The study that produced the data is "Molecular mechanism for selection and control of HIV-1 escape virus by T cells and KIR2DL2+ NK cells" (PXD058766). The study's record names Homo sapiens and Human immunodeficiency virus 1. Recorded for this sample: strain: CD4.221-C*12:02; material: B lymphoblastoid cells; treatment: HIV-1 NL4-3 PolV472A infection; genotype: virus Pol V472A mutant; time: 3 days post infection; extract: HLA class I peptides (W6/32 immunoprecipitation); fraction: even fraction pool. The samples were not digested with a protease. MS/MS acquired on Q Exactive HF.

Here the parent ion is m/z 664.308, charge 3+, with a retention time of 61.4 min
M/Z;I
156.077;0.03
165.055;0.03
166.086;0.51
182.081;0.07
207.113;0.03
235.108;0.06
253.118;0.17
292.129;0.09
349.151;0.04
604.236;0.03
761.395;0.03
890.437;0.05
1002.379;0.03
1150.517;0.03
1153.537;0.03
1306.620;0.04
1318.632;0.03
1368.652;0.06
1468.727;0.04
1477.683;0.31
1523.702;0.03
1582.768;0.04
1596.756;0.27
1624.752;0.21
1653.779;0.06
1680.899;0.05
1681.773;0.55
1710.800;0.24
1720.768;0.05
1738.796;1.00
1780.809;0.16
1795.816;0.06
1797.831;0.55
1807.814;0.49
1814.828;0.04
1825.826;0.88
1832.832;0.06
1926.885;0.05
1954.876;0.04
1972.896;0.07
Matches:
1. ASFDRAIEMERGNFGGSF, firm
Formula: C86H127N25O28S; Monoisotopic mass: 1989.9003 Da; Share of listed intensity explained: 86%; Bonds covered: 10 of 17; Protein: Heterogeneous nuclear ribonucleoprotein M (HNRNPM, P52272); Protein positions: 617-634; Protein's organism: Homo sapiens; Observed mass: 1989.902 Da; Stretches of unproven order: A1-S2, F3-I7, M9-E10, G12-N13
Peak labels: 166.086 y1; 253.118 y2; 1832.832 y16; 761.395 b7; 890.437 b8; 1150.517 b10; 1306.620 b11; 1477.683 b13; 1624.752 b14; 1681.773 b15; 1738.796 b16; 1825.826 b17; 235.108 y2-H2O; 292.129 y3-H2O; 349.151 y4-H2O; 1814.828 y16-H2O; 1807.814 b17-H2O; 1596.756 a14; 1653.779 a15; 1710.800 a16; 1797.831 a17